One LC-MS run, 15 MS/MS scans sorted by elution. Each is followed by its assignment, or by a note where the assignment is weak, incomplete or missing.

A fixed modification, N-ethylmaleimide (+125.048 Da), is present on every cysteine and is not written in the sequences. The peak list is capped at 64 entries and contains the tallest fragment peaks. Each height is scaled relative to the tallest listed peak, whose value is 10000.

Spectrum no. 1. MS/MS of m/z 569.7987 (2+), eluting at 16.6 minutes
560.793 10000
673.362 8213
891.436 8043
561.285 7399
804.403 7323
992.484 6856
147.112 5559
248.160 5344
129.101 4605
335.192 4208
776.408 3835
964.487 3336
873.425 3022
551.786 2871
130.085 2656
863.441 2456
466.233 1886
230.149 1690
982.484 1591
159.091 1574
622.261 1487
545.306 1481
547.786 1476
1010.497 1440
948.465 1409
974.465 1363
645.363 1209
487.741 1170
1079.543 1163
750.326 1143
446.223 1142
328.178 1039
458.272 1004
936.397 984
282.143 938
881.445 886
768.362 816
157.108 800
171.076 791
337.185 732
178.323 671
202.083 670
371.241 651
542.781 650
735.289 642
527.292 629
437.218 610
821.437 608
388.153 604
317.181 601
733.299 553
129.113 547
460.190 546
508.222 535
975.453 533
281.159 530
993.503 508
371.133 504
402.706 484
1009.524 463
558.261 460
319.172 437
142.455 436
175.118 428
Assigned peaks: {"147.112": "y1 +K", "248.160": "y2 +T", "335.192": "y3 +S", "466.233": "y4 +M", "768.362": "y7 +SSQ", "881.445": "y8 +L", "982.484": "y9 +T", "371.241": "b3 +RTL", "458.272": "b4 +S", "545.306": "b5 +S", "673.362": "b6 +Q", "337.185": "b6^2", "804.403": "b7 +M", "402.706": "b7^2", "891.436": "b8 +S", "446.223": "b8^2", "992.484": "b9 +T", "129.101": "y1-H2O", "130.085": "y1-NH3", "230.149": "y2-H2O", "317.181": "y3-H2O", "964.487": "y9-H2O", "527.292": "b5-H2O", "328.178": "b6-H2O^2", "873.425": "b8-H2O", "437.218": "b8-H2O^2", "974.465": "b9-H2O", "975.453": "b9-NH3", "487.741": "b9-H2O^2", "129.113": "a1", "776.408": "a7", "863.441": "a8", "560.793": "parent-H2O^2", "561.285": "parent-NH3^2"}
Putative peptide: RTLSSQMSTK
Confidence: 0.99
Molecular formula: C45H83N15O17S | Calculated monoisotopic mass: 1137.5812 Da | Error: +1.4 ppm | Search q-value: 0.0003

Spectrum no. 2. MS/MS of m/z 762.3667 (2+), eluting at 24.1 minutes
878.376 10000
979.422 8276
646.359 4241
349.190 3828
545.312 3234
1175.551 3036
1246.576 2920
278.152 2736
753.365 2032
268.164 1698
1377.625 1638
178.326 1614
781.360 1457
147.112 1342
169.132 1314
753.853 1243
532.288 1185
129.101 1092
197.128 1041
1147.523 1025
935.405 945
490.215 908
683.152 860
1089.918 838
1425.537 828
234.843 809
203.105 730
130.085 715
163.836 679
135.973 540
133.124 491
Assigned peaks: {"147.112": "y1 +K", "278.152": "y2 +M", "349.190": "y3 +A", "545.312": "y5 +PV", "646.359": "y6 +T", "878.376": "b7", "979.422": "b8 +T", "490.215": "b8^2", "1175.551": "b10 +PV", "1246.576": "b11 +A", "1377.625": "b12 +M", "129.101": "y1-H2O", "130.085": "y1-NH3", "753.365": "parent-H2O^2", "753.853": "parent-NH3^2", "169.132": "internal-PV-CO", "197.128": "internal-PV", "268.164": "internal-PVA"}
Putative peptide: RQYSNNDTPVAMK
Confidence: 0.90
Molecular formula: C63H102N20O22S | Calculated monoisotopic mass: 1522.7198 Da | Error: -0.6 ppm | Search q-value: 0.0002

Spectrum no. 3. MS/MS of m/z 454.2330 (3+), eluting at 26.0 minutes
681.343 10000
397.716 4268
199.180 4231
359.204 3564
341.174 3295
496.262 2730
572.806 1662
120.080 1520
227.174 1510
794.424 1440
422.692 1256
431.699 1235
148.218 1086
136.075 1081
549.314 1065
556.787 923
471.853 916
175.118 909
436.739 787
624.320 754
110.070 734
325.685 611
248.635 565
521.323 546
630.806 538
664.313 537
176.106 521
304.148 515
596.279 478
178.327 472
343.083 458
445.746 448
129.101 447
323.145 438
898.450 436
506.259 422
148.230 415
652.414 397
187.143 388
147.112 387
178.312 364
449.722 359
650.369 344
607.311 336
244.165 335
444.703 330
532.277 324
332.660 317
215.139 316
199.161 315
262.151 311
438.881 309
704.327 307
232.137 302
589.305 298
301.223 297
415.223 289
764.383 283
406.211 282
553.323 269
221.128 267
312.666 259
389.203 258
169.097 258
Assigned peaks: {"147.112": "y1 +K", "244.165": "y2 +P", "406.211": "y8^2", "898.450": "y9 +S", "449.722": "y9^2", "506.259": "y10^2 +L", "556.787": "y11^2 +T", "607.311": "y12^2 +T", "129.101": "y1-H2O", "532.277": "b5-H2O", "221.128": "a2", "110.070": "imm(H)", "120.080": "imm(F)"}
Putative peptide: FTTLSSHSANAPK
Confidence: 0.90
Molecular formula: C59H93N17O20 | Calculated monoisotopic mass: 1359.6783 Da | Error: -0.8 ppm | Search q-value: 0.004

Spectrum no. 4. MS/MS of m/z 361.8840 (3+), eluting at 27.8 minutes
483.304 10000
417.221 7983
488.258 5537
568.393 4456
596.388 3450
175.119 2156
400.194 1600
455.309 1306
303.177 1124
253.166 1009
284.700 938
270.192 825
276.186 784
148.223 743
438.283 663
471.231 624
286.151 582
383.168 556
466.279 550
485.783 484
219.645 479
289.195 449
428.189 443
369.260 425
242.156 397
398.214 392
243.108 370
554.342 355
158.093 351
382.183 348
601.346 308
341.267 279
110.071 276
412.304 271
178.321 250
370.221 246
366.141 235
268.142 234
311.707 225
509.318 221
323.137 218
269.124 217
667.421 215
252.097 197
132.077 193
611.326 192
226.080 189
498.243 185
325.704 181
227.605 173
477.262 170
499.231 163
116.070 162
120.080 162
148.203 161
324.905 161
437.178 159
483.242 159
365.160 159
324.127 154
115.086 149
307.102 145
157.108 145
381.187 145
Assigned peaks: {"175.119": "y1 +R", "303.177": "y2 +Q", "417.221": "y3 +N", "488.258": "y4 +A", "601.346": "y5 +I", "485.783": "y8^2 +RVN", "270.192": "b2 +IR", "369.260": "b3 +V", "483.304": "b4 +N", "242.156": "b4^2", "596.388": "b5 +I", "667.421": "b6 +A", "157.108": "y1-H2O", "158.093": "y1-NH3", "286.151": "y2-NH3", "400.194": "y3-NH3", "471.231": "y4-NH3", "477.262": "y8-NH3^2", "253.166": "b2-NH3", "466.279": "b4-NH3", "325.704": "b6-NH3^2", "341.267": "a3", "455.309": "a4", "568.393": "a5", "243.108": "internal-NQ", "370.221": "internal-RVN"}
Putative peptide: IRVNIANQR
Confidence: 0.99
Molecular formula: C45H82N18O13 | Calculated monoisotopic mass: 1082.6309 Da | Error: -0.6 ppm | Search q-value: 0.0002

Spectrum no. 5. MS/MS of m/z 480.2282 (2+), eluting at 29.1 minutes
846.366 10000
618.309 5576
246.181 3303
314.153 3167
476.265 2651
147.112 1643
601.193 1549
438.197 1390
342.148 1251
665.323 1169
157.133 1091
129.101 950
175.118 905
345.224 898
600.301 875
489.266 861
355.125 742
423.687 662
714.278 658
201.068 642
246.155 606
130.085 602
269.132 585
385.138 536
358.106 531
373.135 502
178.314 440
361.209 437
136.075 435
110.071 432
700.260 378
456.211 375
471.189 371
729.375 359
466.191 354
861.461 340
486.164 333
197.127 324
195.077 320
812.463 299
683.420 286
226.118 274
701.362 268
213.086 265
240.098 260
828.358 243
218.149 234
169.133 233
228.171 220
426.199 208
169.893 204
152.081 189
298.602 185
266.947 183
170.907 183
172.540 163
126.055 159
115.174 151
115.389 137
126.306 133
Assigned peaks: {"147.112": "y1 +K", "246.181": "y2 +V", "361.209": "y3 +D", "489.266": "y4 +Q", "618.309": "y5 +E", "846.366": "y6 +C", "423.687": "y6^2", "342.148": "b2 +LC", "471.189": "b3 +E", "714.278": "b5 +QD", "129.101": "y1-H2O", "130.085": "y1-NH3", "228.171": "y2-H2O", "600.301": "y5-H2O", "828.358": "y6-H2O", "314.153": "a2", "355.125": "internal-EQD-H2O", "358.106": "internal-CE", "373.135": "internal-EQD", "486.164": "internal-CEQ", "601.193": "internal-CEQD"}
Putative peptide: LCEQDVK
Confidence: 0.99
Molecular formula: C40H66N10O15S | Calculated monoisotopic mass: 958.4430 Da | Error: -1.2 ppm | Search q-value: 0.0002

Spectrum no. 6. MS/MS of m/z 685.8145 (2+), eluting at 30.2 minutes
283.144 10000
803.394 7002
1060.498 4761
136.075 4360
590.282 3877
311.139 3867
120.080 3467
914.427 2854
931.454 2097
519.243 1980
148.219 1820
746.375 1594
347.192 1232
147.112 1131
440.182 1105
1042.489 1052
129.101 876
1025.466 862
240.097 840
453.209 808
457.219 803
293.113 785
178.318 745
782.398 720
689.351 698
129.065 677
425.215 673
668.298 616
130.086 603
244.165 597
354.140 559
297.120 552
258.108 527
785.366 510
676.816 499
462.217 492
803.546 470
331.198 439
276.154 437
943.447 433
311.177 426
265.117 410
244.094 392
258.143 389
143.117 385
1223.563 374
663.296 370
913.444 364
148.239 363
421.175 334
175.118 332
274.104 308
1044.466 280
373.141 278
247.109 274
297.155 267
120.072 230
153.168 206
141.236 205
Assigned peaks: {"147.112": "y1 +K", "276.154": "y2 +E", "347.192": "y3 +A", "462.217": "y4 +D", "519.243": "y5 +G", "590.282": "y6 +A", "689.351": "y7 +V", "746.375": "y8 +G", "803.394": "y9 +G", "931.454": "y10 +Q", "1060.498": "y11 +E", "1223.563": "y12 +Y", "311.139": "b2 +FY", "440.182": "b3 +E", "129.101": "y1-H2O", "130.086": "y1-NH3", "258.143": "y2-H2O", "913.444": "y10-H2O", "914.427": "y10-NH3", "457.219": "y10-H2O^2", "1042.489": "y11-H2O", "283.144": "a2", "676.816": "parent-H2O^2", "129.065": "internal-AG", "240.097": "internal-EQ-H2O", "244.094": "internal-AGD", "258.108": "internal-EQ", "293.113": "internal-YE", "421.175": "internal-YEQ", "120.080": "imm(F)", "136.075": "imm(Y)"}
Putative peptide: FYEQGGVAGDAEK
Confidence: 0.99
Molecular formula: C60H87N15O22 | Calculated monoisotopic mass: 1369.6150 Da | Error: -0.4 ppm | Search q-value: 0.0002

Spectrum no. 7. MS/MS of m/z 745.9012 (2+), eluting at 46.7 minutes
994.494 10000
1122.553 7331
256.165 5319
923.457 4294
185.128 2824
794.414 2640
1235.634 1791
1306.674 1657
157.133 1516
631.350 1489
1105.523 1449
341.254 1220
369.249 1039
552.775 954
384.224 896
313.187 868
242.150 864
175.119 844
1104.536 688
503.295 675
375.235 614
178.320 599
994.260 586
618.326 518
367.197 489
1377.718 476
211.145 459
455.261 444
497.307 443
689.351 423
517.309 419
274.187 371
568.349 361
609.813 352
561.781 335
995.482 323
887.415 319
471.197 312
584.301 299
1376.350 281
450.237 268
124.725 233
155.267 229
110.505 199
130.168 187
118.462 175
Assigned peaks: {"175.119": "y1 +R", "274.187": "y2 +V", "375.235": "y3 +T", "503.295": "y4 +Q", "631.350": "y5 +Q", "794.414": "y6 +Y", "923.457": "y7 +E", "994.494": "y8 +A", "1122.553": "y9 +Q", "561.781": "y9^2", "1235.634": "y10 +L", "618.326": "y10^2", "1306.674": "y11 +A", "1377.718": "y12 +A", "689.351": "y12^2", "185.128": "b2 +IA", "256.165": "b3 +A", "369.249": "b4 +L", "497.307": "b5 +Q", "568.349": "b6 +A", "1104.536": "y9-H2O", "1105.523": "y9-NH3", "552.775": "y9-H2O^2", "609.813": "y10-NH3^2", "157.133": "a2", "341.254": "a4", "242.150": "internal-LQ", "313.187": "internal-ALQ", "384.224": "internal-AALQ"}
Putative peptide: IAALQAEYQQTVR
Confidence: 0.99
Molecular formula: C65H107N19O21 | Calculated monoisotopic mass: 1489.7889 Da | Error: -0.7 ppm | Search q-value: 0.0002

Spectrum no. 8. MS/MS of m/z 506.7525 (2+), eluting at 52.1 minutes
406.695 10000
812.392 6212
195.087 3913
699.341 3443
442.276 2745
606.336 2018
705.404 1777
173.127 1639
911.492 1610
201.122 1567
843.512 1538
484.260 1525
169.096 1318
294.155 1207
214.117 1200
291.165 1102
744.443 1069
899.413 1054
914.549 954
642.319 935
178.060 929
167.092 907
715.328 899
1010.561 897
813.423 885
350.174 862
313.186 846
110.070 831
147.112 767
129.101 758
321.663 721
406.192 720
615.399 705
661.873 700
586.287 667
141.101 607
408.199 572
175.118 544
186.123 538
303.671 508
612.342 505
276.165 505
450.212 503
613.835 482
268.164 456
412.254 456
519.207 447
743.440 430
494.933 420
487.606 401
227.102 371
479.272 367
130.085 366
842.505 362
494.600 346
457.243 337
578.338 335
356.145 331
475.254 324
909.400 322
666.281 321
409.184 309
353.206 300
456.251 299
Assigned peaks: {"147.112": "y1 +K", "457.243": "y3 +YF", "586.287": "y4 +E", "715.328": "y5 +E", "812.392": "y6 +P", "406.695": "y6^2", "899.413": "y7 +S", "450.212": "y7^2", "201.122": "b2 +LS", "129.101": "y1-H2O", "130.085": "y1-NH3", "173.127": "a2", "356.145": "internal-PEE", "519.207": "internal-PEEY"}
Putative peptide: LSPEEYFK
Confidence: 0.99
Molecular formula: C48H69N9O15 | Calculated monoisotopic mass: 1011.4913 Da | Error: -0.9 ppm | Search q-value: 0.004

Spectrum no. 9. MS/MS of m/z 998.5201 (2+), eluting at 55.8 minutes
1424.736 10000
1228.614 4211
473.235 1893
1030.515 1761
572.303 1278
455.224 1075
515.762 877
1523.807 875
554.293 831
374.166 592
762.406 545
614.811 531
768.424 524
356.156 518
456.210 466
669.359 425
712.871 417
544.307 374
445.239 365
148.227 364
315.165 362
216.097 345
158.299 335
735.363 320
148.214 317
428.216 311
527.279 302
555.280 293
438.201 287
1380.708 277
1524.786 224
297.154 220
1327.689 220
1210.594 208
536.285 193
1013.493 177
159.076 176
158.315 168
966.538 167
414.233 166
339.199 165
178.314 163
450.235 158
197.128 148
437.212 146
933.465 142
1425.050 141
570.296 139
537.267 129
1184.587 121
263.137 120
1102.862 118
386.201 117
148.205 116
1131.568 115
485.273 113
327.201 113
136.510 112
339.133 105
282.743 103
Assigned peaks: {"450.235": "y4", "735.363": "y7 +PST", "933.465": "y9 +PT", "1030.515": "y10 +P", "515.762": "y10^2", "1131.568": "y11 +T", "1228.614": "y12 +P", "614.811": "y12^2", "1327.689": "y13 +V", "1424.736": "y14 +P", "712.871": "y14^2", "1523.807": "y15 +V", "762.406": "y15^2", "159.076": "b2 +SA", "374.166": "b4 +SQ", "473.235": "b5 +V", "572.303": "b6 +V", "669.359": "b7 +P", "768.424": "b8 +V", "1013.493": "y10-NH3", "1210.594": "y12-H2O", "356.156": "b4-H2O", "455.224": "b5-H2O", "456.210": "b5-NH3", "554.293": "b6-H2O", "555.280": "b6-NH3", "445.239": "a5", "544.307": "a6", "197.128": "internal-VP", "216.097": "internal-SQ", "297.154": "internal-SQV-H2O", "315.165": "internal-SQV", "327.201": "internal-QVV", "386.201": "internal-ASQV", "414.233": "internal-SQVV"}
Putative peptide: SASQVVPVPTPPTPSTSTSR
Confidence: 0.99
Molecular formula: C85H142N24O31 | Calculated monoisotopic mass: 1995.0273 Da | Error: -0.8 ppm | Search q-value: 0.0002

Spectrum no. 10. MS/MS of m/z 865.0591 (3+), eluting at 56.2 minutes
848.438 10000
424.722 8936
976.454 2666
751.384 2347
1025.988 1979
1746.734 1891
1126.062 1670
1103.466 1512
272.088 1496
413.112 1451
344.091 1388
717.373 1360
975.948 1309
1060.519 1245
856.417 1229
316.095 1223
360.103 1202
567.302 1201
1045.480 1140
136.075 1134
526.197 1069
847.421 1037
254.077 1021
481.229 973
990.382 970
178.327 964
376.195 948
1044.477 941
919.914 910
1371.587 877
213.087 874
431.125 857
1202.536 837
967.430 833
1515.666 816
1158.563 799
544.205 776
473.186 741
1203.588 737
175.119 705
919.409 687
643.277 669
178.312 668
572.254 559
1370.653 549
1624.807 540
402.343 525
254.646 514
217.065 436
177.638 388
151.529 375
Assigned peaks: {"175.119": "y1 +R", "567.302": "y5", "751.384": "y7 +PS", "376.195": "y7^2", "848.438": "y8 +P", "424.722": "y8^2", "1060.519": "y10 +PD", "919.409": "y17^2", "975.948": "y18^2 +L", "344.091": "b2 +DC", "431.125": "b3 +S", "544.205": "b4 +L", "643.277": "b5 +V", "967.430": "y18-NH3^2", "413.112": "b3-H2O", "526.197": "b4-H2O", "316.095": "a2", "213.087": "internal-PD", "136.075": "imm(Y)", "919.914": "y17^2 M+1", "976.454": "y18^2 M+1"}
Putative peptide: DCSLVLSESHSSYPDPPSPASHR
Confidence: 0.90
Molecular formula: C110H165N31O40S | Calculated monoisotopic mass: 2592.1551 Da | Error: +0.2 ppm | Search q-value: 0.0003

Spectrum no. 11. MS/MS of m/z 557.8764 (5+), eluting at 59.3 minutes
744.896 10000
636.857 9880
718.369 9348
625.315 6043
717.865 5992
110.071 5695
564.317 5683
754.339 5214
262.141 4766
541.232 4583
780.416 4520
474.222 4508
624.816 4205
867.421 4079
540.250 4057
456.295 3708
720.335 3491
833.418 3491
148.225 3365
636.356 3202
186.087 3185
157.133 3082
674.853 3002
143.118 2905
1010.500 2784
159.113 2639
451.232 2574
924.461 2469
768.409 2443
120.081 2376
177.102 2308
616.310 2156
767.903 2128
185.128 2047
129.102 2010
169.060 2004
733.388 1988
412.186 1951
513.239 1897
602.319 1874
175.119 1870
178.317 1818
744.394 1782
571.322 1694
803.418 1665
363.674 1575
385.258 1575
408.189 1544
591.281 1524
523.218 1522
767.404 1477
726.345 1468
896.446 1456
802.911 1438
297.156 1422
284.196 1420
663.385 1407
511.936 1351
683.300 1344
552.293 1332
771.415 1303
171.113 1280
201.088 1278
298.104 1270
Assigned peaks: {"262.141": "y2 +DK", "474.222": "y4 +PD", "602.319": "y5 +K", "624.816": "y11^2", "717.865": "y13^2 +SV", "767.404": "y14^2 +V", "511.936": "y14^3", "683.300": "b5", "754.339": "b6 +A", "867.421": "b7 +I", "591.281": "b10^2 +GQE", "129.102": "y1-H2O", "177.102": "a2", "726.345": "a6", "110.071": "imm(H)", "120.081": "imm(F)", "625.315": "y11^2 M+1", "718.369": "y13^2 M+1", "767.903": "y14^2 M+1", "768.409": "y14^2 M+2"}
Putative peptide: GFCHLAIGQEAVSVGMHHAIKPDDK
Confidence: 0.90
Molecular formula: C122H189N35O36S2 | Calculated monoisotopic mass: 2784.3476 Da | Error: -0.7 ppm | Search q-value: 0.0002

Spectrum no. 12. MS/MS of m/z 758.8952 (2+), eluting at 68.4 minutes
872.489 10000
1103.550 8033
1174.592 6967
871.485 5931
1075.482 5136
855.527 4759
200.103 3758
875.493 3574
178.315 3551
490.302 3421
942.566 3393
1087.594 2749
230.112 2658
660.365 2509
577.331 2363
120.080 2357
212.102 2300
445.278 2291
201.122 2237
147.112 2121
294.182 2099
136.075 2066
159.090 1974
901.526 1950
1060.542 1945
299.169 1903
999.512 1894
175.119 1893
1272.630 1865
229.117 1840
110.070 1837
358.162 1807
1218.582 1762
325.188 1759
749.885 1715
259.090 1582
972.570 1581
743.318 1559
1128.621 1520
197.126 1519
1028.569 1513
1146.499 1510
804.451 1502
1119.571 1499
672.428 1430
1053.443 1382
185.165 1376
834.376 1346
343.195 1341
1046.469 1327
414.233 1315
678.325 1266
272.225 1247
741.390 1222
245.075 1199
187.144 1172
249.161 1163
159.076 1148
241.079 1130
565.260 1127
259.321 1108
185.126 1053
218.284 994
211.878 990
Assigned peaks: {"147.112": "y1 +K", "294.182": "y2 +F", "490.302": "y4 +PV", "577.331": "y5 +S", "804.451": "y7 +QV", "875.493": "y8 +A", "1103.550": "y9 +C", "1174.592": "y10 +A", "230.112": "b3 +GAT", "343.195": "b4 +L", "414.233": "b5 +A", "212.102": "b3-H2O", "325.188": "b4-H2O", "749.885": "parent-H2O^2", "299.169": "internal-AQV", "120.080": "imm(F)"}
Putative peptide: GATLACAQVSPVFK
Confidence: 0.99
Molecular formula: C68H109N17O20S | Calculated monoisotopic mass: 1515.7756 Da | Error: +0.2 ppm | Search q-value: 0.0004

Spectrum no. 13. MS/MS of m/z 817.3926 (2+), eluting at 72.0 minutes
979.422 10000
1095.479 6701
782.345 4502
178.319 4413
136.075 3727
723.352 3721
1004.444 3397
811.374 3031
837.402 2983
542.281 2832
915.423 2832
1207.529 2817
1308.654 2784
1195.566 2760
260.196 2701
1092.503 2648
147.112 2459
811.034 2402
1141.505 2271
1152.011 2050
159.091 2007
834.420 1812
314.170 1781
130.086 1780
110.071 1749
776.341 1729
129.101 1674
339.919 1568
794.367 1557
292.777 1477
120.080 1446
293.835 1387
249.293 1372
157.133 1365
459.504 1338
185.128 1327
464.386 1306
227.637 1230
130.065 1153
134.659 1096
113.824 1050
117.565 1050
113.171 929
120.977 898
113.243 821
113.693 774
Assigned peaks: {"147.112": "y1 +K", "979.422": "y8", "1092.503": "y9 +I", "1207.529": "y10 +D", "185.128": "b2 +LA", "314.170": "b3 +E", "542.281": "b5 +LD", "129.101": "y1-H2O", "130.086": "y1-NH3", "915.423": "y8-CH4SO", "157.133": "a2"}
Putative peptide: LAELDIPMM[Oxidation]VEDNK
Confidence: 0.55
Not ruled out: LAELDIPM[Oxidation]MVEDNK [0.35]
The site of the modification is ambiguous.

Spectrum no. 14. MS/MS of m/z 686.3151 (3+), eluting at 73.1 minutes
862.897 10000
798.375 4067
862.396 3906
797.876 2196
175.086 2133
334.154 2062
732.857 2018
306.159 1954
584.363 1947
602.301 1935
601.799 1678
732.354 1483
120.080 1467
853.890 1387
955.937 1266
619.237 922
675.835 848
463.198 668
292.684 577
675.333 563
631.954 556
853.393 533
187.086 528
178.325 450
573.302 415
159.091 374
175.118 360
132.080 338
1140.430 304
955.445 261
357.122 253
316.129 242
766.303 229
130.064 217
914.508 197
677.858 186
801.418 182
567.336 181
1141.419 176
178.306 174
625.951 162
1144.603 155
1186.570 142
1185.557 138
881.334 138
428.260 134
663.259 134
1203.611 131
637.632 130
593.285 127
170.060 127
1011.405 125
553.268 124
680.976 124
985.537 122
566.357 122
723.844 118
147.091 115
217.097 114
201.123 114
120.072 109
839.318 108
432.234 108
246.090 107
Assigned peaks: {"175.118": "y1 +R", "584.363": "y5", "292.684": "y5^2", "553.268": "y10^2", "601.799": "y11^2 +P", "675.333": "y12^2 +F", "732.354": "y13^2 +N", "797.876": "y14^2 +M", "862.396": "y15^2 +E", "955.445": "y16^2 +W", "334.154": "b2 +FW", "463.198": "b3 +E", "567.336": "y5-NH3", "1185.557": "y11-NH3", "593.285": "y11-NH3^2", "723.844": "y13-NH3^2", "853.393": "y15-H2O^2", "853.890": "y15-NH3^2", "306.159": "a2", "246.090": "internal-MN", "316.129": "internal-WE", "619.237": "internal-PGGEYD", "120.080": "imm(F)", "159.091": "imm(W)", "602.301": "y11^2 M+1", "675.835": "y12^2 M+1", "732.857": "y13^2 M+1", "798.375": "y14^2 M+1", "1186.570": "y11-NH3 M+1"}
Putative peptide: FWEMNFPGGEYDPVGRR
Confidence: 0.99
Molecular formula: C94H129N25O26S | Calculated monoisotopic mass: 2055.9261 Da | Error: -1.3 ppm | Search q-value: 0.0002

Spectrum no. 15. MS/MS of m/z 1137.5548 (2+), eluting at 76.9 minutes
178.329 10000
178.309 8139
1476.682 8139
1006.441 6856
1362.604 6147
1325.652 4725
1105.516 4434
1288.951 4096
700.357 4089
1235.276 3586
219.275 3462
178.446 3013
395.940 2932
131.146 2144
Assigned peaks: {"1006.441": "y8", "1105.516": "y9 +V", "1362.604": "y11 +QE", "700.357": "b7"}
Putative peptide: TLEAAVDVLQEVQQNEGM[Oxidation]QR
Confidence: 0.60

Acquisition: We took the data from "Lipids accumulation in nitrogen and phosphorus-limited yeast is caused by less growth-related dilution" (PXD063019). The study covers Yarrowia lipolytica and Rhodotorula toruloides. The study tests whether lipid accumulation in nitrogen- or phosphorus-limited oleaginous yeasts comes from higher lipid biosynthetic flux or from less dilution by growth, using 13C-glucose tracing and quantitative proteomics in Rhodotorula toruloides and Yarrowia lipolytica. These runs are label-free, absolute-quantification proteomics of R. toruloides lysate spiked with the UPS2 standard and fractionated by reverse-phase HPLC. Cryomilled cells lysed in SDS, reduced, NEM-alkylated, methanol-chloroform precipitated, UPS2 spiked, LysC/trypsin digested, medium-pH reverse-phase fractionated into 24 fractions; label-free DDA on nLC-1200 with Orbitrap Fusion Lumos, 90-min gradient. Sample conditions: strain: IFO0880; material: cells; method: label-free data-dependent acquisition, Orbitrap Fusion Lumos. Digestion enzyme: trypsin. Fragmented using HCD.